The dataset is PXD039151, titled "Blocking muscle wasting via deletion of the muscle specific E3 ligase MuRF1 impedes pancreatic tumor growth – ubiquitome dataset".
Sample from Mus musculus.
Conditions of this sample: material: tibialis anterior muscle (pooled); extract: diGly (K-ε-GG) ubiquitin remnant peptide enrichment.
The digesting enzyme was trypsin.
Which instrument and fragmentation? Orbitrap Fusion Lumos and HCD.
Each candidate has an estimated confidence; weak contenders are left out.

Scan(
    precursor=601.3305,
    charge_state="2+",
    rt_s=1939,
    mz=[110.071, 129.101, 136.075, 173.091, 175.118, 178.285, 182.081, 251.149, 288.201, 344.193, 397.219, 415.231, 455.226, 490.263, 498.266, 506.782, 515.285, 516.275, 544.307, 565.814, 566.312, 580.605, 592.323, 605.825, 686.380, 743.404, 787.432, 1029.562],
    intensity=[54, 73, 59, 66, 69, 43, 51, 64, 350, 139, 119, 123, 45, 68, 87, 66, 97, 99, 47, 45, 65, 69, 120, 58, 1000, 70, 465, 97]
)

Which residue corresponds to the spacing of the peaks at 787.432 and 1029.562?
Gap of 242.130 observed, consistent with residue mass 242.138 for lysine (K) with a diglycine remnant of ubiquitin.

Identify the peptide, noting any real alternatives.
ATK[+114.0429]TPVSDLR (firm)

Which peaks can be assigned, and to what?
m/z 175.118: y1
m/z 288.201: y2
m/z 490.263: y4
m/z 686.380: y6
m/z 787.432: y7
m/z 1029.562: y8
m/z 515.285: y8++
m/z 565.814: y9++
m/z 173.091: b2
m/z 415.231: b3
m/z 516.275: b4
m/z 397.219: b3-H2O
m/z 498.266: b4-H2O
m/z 592.323: precursor-H2O++
m/z 344.193: internal TK[+114.0429]

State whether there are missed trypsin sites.
There are none.

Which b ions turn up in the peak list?
b2, b3 and b4.

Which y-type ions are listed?
y1, y2, y4, y6, y7, y8 and y9.

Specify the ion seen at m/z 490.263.
The identity of the m/z 490.263 peak is y4: the last 4 residues (SDLR), charge 1+.